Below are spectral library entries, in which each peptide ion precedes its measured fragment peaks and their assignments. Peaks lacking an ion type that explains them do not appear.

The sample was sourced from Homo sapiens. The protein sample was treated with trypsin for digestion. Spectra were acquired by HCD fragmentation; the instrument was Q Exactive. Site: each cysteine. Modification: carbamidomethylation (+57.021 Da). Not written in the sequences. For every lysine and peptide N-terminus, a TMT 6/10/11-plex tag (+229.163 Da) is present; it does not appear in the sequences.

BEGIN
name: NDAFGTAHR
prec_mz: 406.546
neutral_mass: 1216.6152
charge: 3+
m/z	Intensity	label
734.37	0.024	b5
688.35	0.036	y6
677.35	0.024	b4
670.34	0.013	y6-H2O
541.28	0.274	y5
530.28	0.377	b3
524.26	0.013	y5-NH3
523.28	0.046	y5-H2O
502.28	0.075	a3
484.26	0.064	y4
459.24	1.000	b2
383.21	0.117	y3
366.19	0.032	y3-NH3
344.21	0.158	b1
316.22	0.026	a1
312.18	0.085	y2
295.15	0.062	y2-NH3
262.14	0.031	y5-H2O²⁺
233.63	0.015	y4-H2O²⁺
230.17	0.192	intact tag
209.10	0.061	int. AH
192.11	0.036	y3²⁺
175.12	0.287	y1
158.09	0.060	y1-NH3
156.59	0.024	y2²⁺
120.08	0.618	immonium F
END
Reliability: 99%

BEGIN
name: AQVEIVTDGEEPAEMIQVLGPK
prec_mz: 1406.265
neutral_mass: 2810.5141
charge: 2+
m/z	Intensity	label
1726.93	0.057	y14
1411.82	0.110	y11
1400.71	0.238	b11
1271.67	0.142	b10
1142.63	0.051	b9
1114.69	0.046	y8
1085.61	0.301	b8
983.65	0.044	y7
970.58	0.096	b7
869.53	0.384	b6
853.54	0.051	y6-NH3
841.54	0.047	a6
770.46	0.570	b5
742.50	0.122	y5
670.33	0.058	int. PAEMIQ
657.38	1.000	b4
643.44	0.434	y4
629.38	0.151	a4
542.27	0.051	int. PAEMI
530.35	0.848	y3
528.34	0.296	b3
512.34	0.034	y3-H2O
500.34	0.141	a3
473.33	0.571	y2
429.27	0.526	b2
429.18	0.101	int. PAEM
401.27	0.104	a2
376.28	0.212	y1
301.21	0.266	b1
298.14	0.181	int. EPA
273.21	0.110	a1
230.17	0.482	intact tag
169.10	0.055	int. PA
END
Reliability: 99%

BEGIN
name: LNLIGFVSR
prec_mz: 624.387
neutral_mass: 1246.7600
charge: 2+
m/z	Intensity	label
905.52	0.184	y8
887.56	0.186	b6
859.56	0.128	a6
791.48	0.080	y7
740.49	0.462	b5
683.47	0.185	b4
678.39	0.123	y6
615.88	0.099	parent-NH3²⁺
570.38	0.410	b3
565.31	0.126	y5
542.39	0.160	a3
457.30	0.338	b2
343.25	0.315	b1
315.26	0.233	a1
245.12	0.147	y2-NH3
230.17	1.000	intact tag
228.13	0.098	int. NL
200.14	0.076	int. NL-CO
175.12	0.377	y1
158.09	0.145	y1-NH3
120.08	0.451	immonium F
END
Reliability: 99%

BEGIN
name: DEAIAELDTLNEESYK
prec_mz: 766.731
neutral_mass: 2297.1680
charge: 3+
m/z	Intensity	label
1169.59	0.194	b9-H2O
1086.55	0.278	b8
998.50	0.237	y6
981.47	0.118	y6-NH3
971.53	0.148	b7
884.46	0.162	y5
858.44	1.000	b6
830.44	0.122	a6
755.42	0.353	y4
737.41	0.079	y4-H2O
729.40	0.768	b5
658.36	0.904	b4
630.37	0.117	a4
626.37	0.585	y3
545.28	0.602	b3
539.34	0.334	y2
474.24	0.220	b2
376.28	0.713	y1
345.20	0.118	b1
244.09	0.091	int. NE
230.17	0.744	intact tag
217.08	0.085	int. DT
201.09	0.163	int. EA
136.08	0.097	immonium Y
END
Reliability: 99%